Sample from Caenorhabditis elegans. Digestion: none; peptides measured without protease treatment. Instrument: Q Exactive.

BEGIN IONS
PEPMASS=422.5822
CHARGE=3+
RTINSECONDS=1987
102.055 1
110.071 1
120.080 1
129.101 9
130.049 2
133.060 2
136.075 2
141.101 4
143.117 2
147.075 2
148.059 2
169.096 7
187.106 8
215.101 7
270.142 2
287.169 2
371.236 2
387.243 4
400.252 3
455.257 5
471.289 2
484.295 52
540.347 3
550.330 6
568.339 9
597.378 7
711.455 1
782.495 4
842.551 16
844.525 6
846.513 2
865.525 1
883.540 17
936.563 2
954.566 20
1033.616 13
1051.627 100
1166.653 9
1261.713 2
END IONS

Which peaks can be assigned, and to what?
387.243 = y4, 484.295 = y5 +P, 597.378 = y6 +L, 782.495 = y8 +GK, 883.540 = y9 +T, 1051.627 = y11 +PA, 1166.653 = y12 +D, 215.101 = b2 +VD, 865.525 = y9-18, 936.563 = y10-18, 1033.616 = y11-18, 187.106 = a2, 141.101 = int(PA-28), 169.096 = int(PA), 270.142 = int(PAT), 287.169 = int(TGK), 400.252 = int(TGKL), 455.257 = int(PATGK), 568.339 = int(PATGKL)

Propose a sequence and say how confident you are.
VDPATGKLPGGRV-(-0.98)
P(correct): 99%
Runners-up: nothing close